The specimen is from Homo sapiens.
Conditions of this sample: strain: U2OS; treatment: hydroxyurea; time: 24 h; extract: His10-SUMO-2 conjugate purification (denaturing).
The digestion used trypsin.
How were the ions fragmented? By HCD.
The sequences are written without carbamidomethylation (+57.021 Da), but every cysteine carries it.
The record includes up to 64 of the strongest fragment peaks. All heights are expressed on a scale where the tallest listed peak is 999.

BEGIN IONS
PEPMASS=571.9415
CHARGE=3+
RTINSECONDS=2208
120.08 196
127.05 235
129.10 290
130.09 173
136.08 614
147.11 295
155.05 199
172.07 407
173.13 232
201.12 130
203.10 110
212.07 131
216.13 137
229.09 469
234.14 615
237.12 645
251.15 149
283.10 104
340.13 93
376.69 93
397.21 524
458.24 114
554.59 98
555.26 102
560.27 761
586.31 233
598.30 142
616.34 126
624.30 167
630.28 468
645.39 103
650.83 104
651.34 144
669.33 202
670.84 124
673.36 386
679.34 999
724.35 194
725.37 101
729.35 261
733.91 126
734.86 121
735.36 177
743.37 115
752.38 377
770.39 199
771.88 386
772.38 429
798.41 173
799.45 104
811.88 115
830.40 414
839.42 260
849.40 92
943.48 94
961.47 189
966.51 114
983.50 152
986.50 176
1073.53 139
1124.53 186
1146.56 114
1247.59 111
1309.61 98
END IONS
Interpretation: GNGQGEDRNLLYYSK [0.90]
PTMs: none; Matched intensity: 52%; Bonds covered: 10 of 14; Species: Homo sapiens; Precursor neutral mass: 1712.803 Da
Matched peaks:
679.34 → y11++
560.27 → y4+
234.14 → y2+
136.08 → immonium Y
397.21 → y3+
229.09 → b3+
772.38 → y13++ M+1
172.07 → b2+
673.36 → y5+
771.88 → y13++
147.11 → y1+
129.10 → y1-H2O+
586.31 → y9++
155.05 → b2-NH3+
735.36 → y12-NH3++ M+1
130.09 → y1-NH3+
651.34 → y10++ M+1
216.13 → y2-H2O+
212.07 → b3-NH3+
734.86 → y12-NH3++
743.37 → y12++
650.83 → y10++
340.13 → b4-NH3+